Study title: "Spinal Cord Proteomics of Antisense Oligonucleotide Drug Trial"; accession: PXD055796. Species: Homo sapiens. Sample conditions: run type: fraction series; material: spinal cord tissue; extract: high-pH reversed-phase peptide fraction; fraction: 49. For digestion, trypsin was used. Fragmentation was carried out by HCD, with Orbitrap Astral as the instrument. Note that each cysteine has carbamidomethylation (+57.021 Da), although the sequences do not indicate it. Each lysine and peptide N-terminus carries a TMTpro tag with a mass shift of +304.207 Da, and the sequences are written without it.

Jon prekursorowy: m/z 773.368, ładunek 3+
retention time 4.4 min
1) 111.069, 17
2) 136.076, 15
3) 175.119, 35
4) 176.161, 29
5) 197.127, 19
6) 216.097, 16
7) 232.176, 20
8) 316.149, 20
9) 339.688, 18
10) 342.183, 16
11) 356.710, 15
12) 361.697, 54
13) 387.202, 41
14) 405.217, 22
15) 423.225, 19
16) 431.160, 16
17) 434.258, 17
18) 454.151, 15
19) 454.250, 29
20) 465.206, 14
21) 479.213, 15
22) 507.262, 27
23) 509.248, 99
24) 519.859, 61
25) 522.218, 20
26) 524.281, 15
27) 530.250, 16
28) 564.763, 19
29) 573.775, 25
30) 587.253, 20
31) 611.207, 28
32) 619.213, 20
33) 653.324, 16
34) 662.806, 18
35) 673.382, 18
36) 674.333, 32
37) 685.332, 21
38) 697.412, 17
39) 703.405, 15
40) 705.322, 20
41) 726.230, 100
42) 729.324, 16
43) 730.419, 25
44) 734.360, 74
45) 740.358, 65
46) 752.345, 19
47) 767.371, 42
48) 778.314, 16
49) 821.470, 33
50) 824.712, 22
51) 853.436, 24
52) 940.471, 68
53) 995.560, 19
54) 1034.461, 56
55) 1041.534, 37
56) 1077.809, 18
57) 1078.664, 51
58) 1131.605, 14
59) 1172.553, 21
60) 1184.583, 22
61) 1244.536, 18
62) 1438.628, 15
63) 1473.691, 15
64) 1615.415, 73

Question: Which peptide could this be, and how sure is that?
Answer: HTSQSGDEMTSLSEYVSR (prob. 0.99)

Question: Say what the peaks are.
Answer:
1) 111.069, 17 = unassigned
2) 136.076, 15 = imm Y
3) 175.119, 35 = y1
4) 176.161, 29 = unassigned
5) 197.127, 19 = unassigned
6) 216.097, 16 = unassigned
7) 232.176, 20 = unassigned
8) 316.149, 20 = unassigned
9) 339.688, 18 = unassigned
10) 342.183, 16 = unassigned
11) 356.710, 15 = unassigned
12) 361.697, 54 = unassigned
13) 387.202, 41 = unassigned
14) 405.217, 22 = unassigned
15) 423.225, 19 = b5++
16) 431.160, 16 = unassigned
17) 434.258, 17 = unassigned
18) 454.151, 15 = unassigned
19) 454.250, 29 = unassigned
20) 465.206, 14 = unassigned
21) 479.213, 15 = SEYV internal
22) 507.262, 27 = y4-NH3
23) 509.248, 99 = b7++
24) 519.859, 61 = unassigned
25) 522.218, 20 = unassigned
26) 524.281, 15 = y4
27) 530.250, 16 = unassigned
28) 564.763, 19 = b8-H2O++
29) 573.775, 25 = b8++
30) 587.253, 20 = unassigned
31) 611.207, 28 = unassigned
32) 619.213, 20 = unassigned
33) 653.324, 16 = y5
34) 662.806, 18 = unassigned
35) 673.382, 18 = unassigned
36) 674.333, 32 = unassigned
37) 685.332, 21 = unassigned
38) 697.412, 17 = unassigned
39) 703.405, 15 = unassigned
40) 705.322, 20 = unassigned
41) 726.230, 100 = unassigned
42) 729.324, 16 = unassigned
43) 730.419, 25 = unassigned
44) 734.360, 74 = unassigned
45) 740.358, 65 = y6
46) 752.345, 19 = unassigned
47) 767.371, 42 = precursor-H2O+++
48) 778.314, 16 = unassigned
49) 821.470, 33 = unassigned
50) 824.712, 22 = unassigned
51) 853.436, 24 = y7
52) 940.471, 68 = y8
53) 995.560, 19 = unassigned
54) 1034.461, 56 = unassigned
55) 1041.534, 37 = y9
56) 1077.809, 18 = unassigned
57) 1078.664, 51 = unassigned
58) 1131.605, 14 = unassigned
59) 1172.553, 21 = y10
60) 1184.583, 22 = unassigned
61) 1244.536, 18 = unassigned
62) 1438.628, 15 = unassigned
63) 1473.691, 15 = unassigned
64) 1615.415, 73 = unassigned

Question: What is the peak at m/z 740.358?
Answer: What appears at m/z 740.358 is y6, namely the last 6 residues (SEYVSR), charge 1+.

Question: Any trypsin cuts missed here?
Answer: Zero missed sites.

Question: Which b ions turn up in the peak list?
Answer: b5, b7 and b8.